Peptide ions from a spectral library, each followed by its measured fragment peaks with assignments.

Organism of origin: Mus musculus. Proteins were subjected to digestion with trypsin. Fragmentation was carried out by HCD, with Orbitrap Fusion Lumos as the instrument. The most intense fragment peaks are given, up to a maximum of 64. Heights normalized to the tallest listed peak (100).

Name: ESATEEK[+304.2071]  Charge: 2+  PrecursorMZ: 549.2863
102.06 7 a1
138.05 2
145.10 9 internal AT-CO
155.08 11 internal AT-H2O
159.08 2 internal SA
171.08 6
173.09 12 internal AT
175.12 6
178.26 3
178.27 3
181.06 7
185.09 2
189.09 7 a2
195.08 2
199.07 23 b2-H2O
203.10 15 internal TE-CO
213.09 13 internal TE-H2O
217.08 10 b2
224.10 15
226.16 3
230.17 9
231.10 17 internal TE
241.08 9 internal EE-H2O
242.11 9
252.10 5
256.13 2
259.09 4 internal EE
260.12 3 a3
270.11 20 b3-H2O
281.68 5
284.12 5
288.12 6 b3
305.21 8 intact tag
323.23 2
325.15 4
335.14 2
337.20 5
343.16 5
346.20 4
353.15 27
360.14 4 internal TEE
366.20 3
371.16 17 b4-H2O
388.29 7
389.17 3 b4
396.72 4 y4-H2O^2
432.24 4 y5-H2O^2
451.32 89 y1
454.19 4
482.19 8
494.24 5
500.20 3 b5-H2O
522.27 2
562.35 18 y2-H2O
580.36 100 y2
673.38 4
679.32 10
691.39 17 y3-H2O
709.41 52 y3
716.69 4
717.02 2
792.45 3 y4-H2O
810.45 31 y4
881.49 6 y5
Match confidence: 99%

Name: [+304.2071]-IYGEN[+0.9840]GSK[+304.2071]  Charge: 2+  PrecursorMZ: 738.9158
104.11 10
110.07 11
136.08 11 Y immonium
149.10 13
149.10 13
149.11 12
149.12 20
149.13 34
149.14 53
149.15 88
149.16 48
149.17 29
149.18 18
149.19 9
149.20 9
149.27 11
154.12 9
175.12 14
178.05 11
178.26 92
210.03 67
230.17 70
232.18 12
232.52 10
251.73 9
253.52 9
265.51 9
295.19 11
305.21 55 intact tag
323.23 22
332.32 9
376.68 9
388.29 10
390.30 49 a1
418.30 100 b1
425.24 12
426.50 11
451.32 57 y1
514.51 11
538.35 19 y2
547.84 17
581.36 24 b2
595.37 52 y3
605.39 22
710.40 16 y4
711.40 18
721.47 35
767.43 20 b4
882.46 17 b5
883.45 44
896.47 18 y6
897.47 28
1042.52 14
1059.54 40 y7
1060.53 55
1074.54 12
1121.58 13
1173.63 18
1248.66 23
1317.70 78
1319.70 59
1320.71 78
1323.71 65
1398.61 13
Match confidence: 99%

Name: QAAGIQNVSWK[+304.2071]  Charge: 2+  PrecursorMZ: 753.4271
101.07 9 a1
110.07 8
136.08 13
143.12 7 internal GI-CO
154.10 4
155.08 7
171.11 4 internal GI
172.11 8 a2
175.12 4
178.25 5
178.26 12
182.09 6 b2-H2O
198.09 4
200.10 16 b2
210.02 7
226.08 6
226.12 4
230.17 15
242.15 8 internal IQ
243.11 13 internal QN
249.16 4
253.13 4 b3-H2O
254.11 15 b3-NH3
271.14 11 b3
283.14 6
285.19 7
299.17 8 internal GIQ
305.21 13 intact tag
310.15 13 b4-H2O
311.14 26 b4-NH3
323.23 6
325.15 5
328.16 15 b4
342.18 6 internal QNV
356.19 5 internal IQN
370.21 5 internal AGIQ
388.29 11
395.24 4
396.22 27
413.25 6 a5
423.24 5 b5-H2O
424.22 12 b5-NH3
441.25 8 b5
450.32 3
451.32 71 y1
467.22 3
514.27 4
551.29 5 b6-H2O
637.40 42 y2
665.33 7 b7-H2O
666.32 6 b7-NH3
724.43 100 y3
744.42 13 parent-H2O^2
765.39 5 b8-NH3
769.39 10
823.50 24 y4
920.51 4 y5-NH3
937.54 28 y5
1047.58 4 y6-H2O
1048.58 13 y6-NH3
1050.57 4
1065.60 18 y6
1076.57 4
1235.71 4 y8
Match confidence: 99%

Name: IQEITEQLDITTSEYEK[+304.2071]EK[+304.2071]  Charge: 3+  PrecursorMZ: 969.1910
101.07 9 Q immonium
178.26 100
197.13 17 internal IT-H2O
203.10 11 internal TT
212.10 7
213.09 6 internal TE-H2O
214.16 8 a2
215.14 15 internal IT
225.12 20 b2-NH3
230.11 8 internal QE-CO
230.17 25
231.10 16 internal TE
240.10 15 internal QE-H2O
241.08 9
242.15 95 b2
252.00 6
258.11 47 internal QE
259.18 6
302.16 6
305.21 19 intact tag
308.16 8
325.19 6
326.17 21 internal EIT-H2O
343.20 9 a3
344.18 6 internal EIT
353.18 10 b3-H2O
354.17 18 b3-NH3
357.18 7 internal QLD
359.16 23 internal TEQ
371.19 93 b3
388.29 10
423.19 7
437.20 12
451.32 36 y1
454.23 7
455.21 8
472.24 11 internal QEIT
484.28 8 b4
506.83 8 y3^2
522.36 6
565.36 6
580.36 20 y2
583.27 11
587.27 13
601.28 12
652.89 11 y5^2
679.33 7
760.93 16 y7^2
811.45 11 y8^2
861.97 29 y9^2
891.38 6
903.88 7
918.52 9 y10^2
919.01 14 y10^2 13C
937.52 8
976.03 16 y11^2
976.53 25 y11^2 13C
1032.56 8 y12^2
1033.08 7
1304.77 10 y5
1520.86 7 y7
1621.87 6
1731.10 6
1795.89 6
Match confidence: 99%

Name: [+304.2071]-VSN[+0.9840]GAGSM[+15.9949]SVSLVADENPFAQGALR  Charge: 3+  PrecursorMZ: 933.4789
141.10 34
169.10 5
175.12 16 y1
178.26 31
178.27 7
185.17 5
209.09 9
210.12 8
212.10 10 internal NP
222.09 8
230.17 8
238.12 8
240.10 7
246.11 6
256.13 5
305.21 7 intact tag
341.22 16
351.20 5
369.21 8
376.29 6 a1
404.28 27 b1
408.19 10
416.26 19 y4
451.32 5
491.32 13 b2
501.76 21
506.76 13
515.76 12
542.29 5
544.32 10 y5
551.30 16
556.29 15
560.30 49
565.30 11
574.30 18
590.80 7
599.81 32
606.34 42 b3
608.81 37
615.36 17 y6
617.82 32
651.35 6
656.35 8
663.37 22 b4
665.36 14
674.36 9
706.41 7 a5
734.40 29 b5
762.43 11 y7
791.42 57 b6
842.45 8 y8-NH3
859.48 73 y8
878.46 12 b7
973.52 37 y9
979.50 100
1084.55 6 y10-H2O
1085.54 9 y10-NH3
1102.56 45 y10
1147.59 6 b10-CH4SO
1217.59 38 y11
1288.63 78 y12
1387.70 36 y13
1500.78 8 y14
1587.81 30 y15
Match confidence: 90%